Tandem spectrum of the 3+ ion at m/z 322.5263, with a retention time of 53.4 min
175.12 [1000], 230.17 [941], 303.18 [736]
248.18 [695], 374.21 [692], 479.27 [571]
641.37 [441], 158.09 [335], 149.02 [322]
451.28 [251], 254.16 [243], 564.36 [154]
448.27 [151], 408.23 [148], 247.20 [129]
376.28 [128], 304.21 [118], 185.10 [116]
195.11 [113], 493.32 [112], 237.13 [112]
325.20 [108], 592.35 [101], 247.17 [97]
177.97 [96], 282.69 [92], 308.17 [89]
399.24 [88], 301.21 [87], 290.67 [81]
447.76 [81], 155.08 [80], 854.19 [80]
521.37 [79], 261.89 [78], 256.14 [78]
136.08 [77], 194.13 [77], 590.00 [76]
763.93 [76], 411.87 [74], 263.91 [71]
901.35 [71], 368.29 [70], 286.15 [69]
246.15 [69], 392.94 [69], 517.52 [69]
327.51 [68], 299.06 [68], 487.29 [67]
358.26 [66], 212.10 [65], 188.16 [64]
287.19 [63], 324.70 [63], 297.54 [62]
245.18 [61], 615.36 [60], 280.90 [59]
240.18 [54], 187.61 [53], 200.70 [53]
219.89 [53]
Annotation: 175.12 [y1+ +R]; 246.15 [y2+ +A]; 303.18 [y3+ +G]; 374.21 [y4+ +A]; 187.61 [y4++]; 487.29 [y5+ +L]; 641.37 [y7+ +PG]; 399.24 [y8++ +R]; 447.76 [y9++ +P]; 325.20 [b3+ +APR]; 479.27 [b5+ +PG]; 592.35 [b6+ +L]; 158.09 [y1-NH3+]; 286.15 [y3-NH3+]; 308.17 [b3-NH3+]; 451.28 [a5+]; 564.36 [a6+]; 155.08 [int PG]; 254.16 [int PR]; 408.23 [int PRPG]
Sequence: APRPGLAGAR [confident]
Chemical formula: C41H72N16O11; Calculated mass: 964.5566 Da; Share of listed intensity explained: 50%; Cleavages seen: 8 of 9; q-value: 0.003; Precursor neutral mass: 964.557 Da

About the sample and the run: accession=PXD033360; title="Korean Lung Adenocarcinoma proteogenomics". Species: Homo sapiens. Conditions of this sample: material: lung tissue; clinical group: never-smoker lung adenocarcinoma without EGFR or ALK alteration; extract: tryptic peptides, high-pH reversed-phase fraction, global proteome; fraction: 2. Protein digestion was performed with trypsin. The peptide ions were fragmented by HCD; the mass spectrometer was Q Exactive.